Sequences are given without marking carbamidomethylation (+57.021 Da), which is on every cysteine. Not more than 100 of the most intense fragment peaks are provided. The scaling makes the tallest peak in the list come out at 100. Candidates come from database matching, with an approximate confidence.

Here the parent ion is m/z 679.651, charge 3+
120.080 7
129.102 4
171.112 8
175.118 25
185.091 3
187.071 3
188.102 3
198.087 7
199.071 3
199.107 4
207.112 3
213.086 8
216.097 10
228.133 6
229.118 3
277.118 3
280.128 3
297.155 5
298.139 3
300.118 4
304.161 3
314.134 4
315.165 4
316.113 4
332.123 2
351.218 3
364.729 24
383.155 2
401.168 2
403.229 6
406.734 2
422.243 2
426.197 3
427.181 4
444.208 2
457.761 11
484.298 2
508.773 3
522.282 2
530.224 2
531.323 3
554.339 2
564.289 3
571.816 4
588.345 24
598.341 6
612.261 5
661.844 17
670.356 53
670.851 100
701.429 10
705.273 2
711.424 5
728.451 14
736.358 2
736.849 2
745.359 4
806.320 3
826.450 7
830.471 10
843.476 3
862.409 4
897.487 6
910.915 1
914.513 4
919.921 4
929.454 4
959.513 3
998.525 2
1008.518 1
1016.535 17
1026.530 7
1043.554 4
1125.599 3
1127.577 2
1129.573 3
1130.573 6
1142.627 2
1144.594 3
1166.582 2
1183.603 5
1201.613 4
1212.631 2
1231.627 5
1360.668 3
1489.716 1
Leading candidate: TPDSFEESQGEEIGKVER [confident]
Formula: C85H133N23O35 | Theoretical neutral mass: 2035.9334 Da | Explained intensity: 32% | Backbone bonds with an ion: 16 of 17 | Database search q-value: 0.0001 | Protein: F-actin-uncapping protein LRRC16A (CARMIL1, Q5VZK9) | Observed mass: 2035.931 Da | Order taken from the database: T1-P2
Ions assigned: y1 (175.118); y2 (304.161); y3 (403.229); y4 (531.323); y5 (588.345); y6 (701.429); y6++ (351.218); y7 (830.471); y8 (959.513); y9 (1016.535); y9++ (508.773); y10 (1144.594); y11 (1231.627); y12 (1360.668); y13 (1489.716); y13++ (745.359); y15++ (862.409); y16++ (919.921); b2 (199.107); b3 (314.134); b4 (401.168); b7 (806.320); y7-H2O++ (406.734); y9-H2O (998.525); y10-NH3 (1127.577); y10-NH3++ (564.289); y13-H2O++ (736.358); y13-NH3++ (736.849); y16-H2O++ (910.915); b4-H2O (383.155); b5-H2O (530.224); a2 (171.112); int(PDS) (300.118); int(GEE) (316.113); int(PDSFEE) (705.273); immonium F (120.080)
Probable co-eluting peptide: QSVEADINGLRR, 2+, precursor 679.36. Ions: b2 (216.097); b3 (315.165); b4 (444.208); y6 (728.451); y7 (843.476); y8 (914.513); y9 (1043.554); y10 (1142.627); b11 (1183.603)

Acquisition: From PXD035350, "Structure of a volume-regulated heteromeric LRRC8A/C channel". Organisms in this study: Homo sapiens and Mus musculus. Digestion was done with trypsin. The instrument was Orbitrap Exploris 480.